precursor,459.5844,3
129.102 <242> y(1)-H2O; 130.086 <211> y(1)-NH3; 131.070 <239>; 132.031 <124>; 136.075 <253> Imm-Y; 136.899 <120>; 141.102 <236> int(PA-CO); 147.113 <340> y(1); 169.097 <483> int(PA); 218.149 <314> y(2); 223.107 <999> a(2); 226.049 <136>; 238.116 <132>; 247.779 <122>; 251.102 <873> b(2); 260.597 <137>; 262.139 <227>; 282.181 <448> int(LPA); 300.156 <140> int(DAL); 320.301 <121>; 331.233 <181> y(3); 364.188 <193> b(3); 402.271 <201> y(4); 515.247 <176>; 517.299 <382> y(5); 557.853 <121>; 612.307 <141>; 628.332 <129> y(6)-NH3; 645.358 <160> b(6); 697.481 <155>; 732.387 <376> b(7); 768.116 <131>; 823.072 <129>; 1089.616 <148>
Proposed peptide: SYLPALSQDALAK, probability 99%
Modifications: none; Formula: C62H101N15O20; Theoretical neutral mass: 1375.7347 Da; Mass error: -2.4 ppm; Backbone bonds with an ion: 9 of 12; Termini: one end was not made by the enzyme; Stretches of unproven order: S1-Y2, P4-L6

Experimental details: The sample was obtained from Marchantia polymorpha. Digestion enzyme: trypsin. MS/MS on Orbitrap Exploris 480, fragmentation by HCD.